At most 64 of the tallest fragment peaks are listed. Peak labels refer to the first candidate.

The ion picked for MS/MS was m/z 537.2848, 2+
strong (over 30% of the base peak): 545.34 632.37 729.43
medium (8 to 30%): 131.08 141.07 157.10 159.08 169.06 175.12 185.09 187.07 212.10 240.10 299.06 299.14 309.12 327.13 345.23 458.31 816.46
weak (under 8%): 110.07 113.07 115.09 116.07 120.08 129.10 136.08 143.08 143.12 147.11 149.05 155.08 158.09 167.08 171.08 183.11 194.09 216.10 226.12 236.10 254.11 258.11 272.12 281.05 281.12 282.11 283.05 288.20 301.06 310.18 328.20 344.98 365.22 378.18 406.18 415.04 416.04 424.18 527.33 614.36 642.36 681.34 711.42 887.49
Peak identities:
* 175.12 = y1
* 288.20 = y2
* 345.23 = y3
* 458.31 = y4
* 545.34 = y5
* 632.37 = y6
* 729.43 = y7
* 365.22 = y7++
* 816.46 = y8
* 887.49 = y9
* 187.07 = b2
* 258.11 = b3
* 158.09 = y1-NH3
* 328.20 = y3-NH3
* 527.33 = y5-H2O
* 614.36 = y6-H2O
* 711.42 = y7-H2O
* 169.06 = b2-H2O
* 240.10 = b3-H2O
* 327.13 = b4-H2O
* 424.18 = b5-H2O
* 159.08 = a2
* 157.10 = internal SP-CO
* 167.08 = internal SP-H2O
* 185.09 = internal SP
* 216.10 = internal GAS
* 254.11 = internal SPS-H2O
* 272.12 = internal SPS
Ranking:
1) EGASPSSLGLR: almost certain, 99%
Elemental formula: C44H76N14O17
Precursor mass error: +3.5 ppm
Intensity explained: 70%
Species: Homo sapiens
Precursor neutral mass: 1072.555 Da

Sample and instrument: In terms of species, the sample is from Homo sapiens. Fragmentation was carried out by HCD.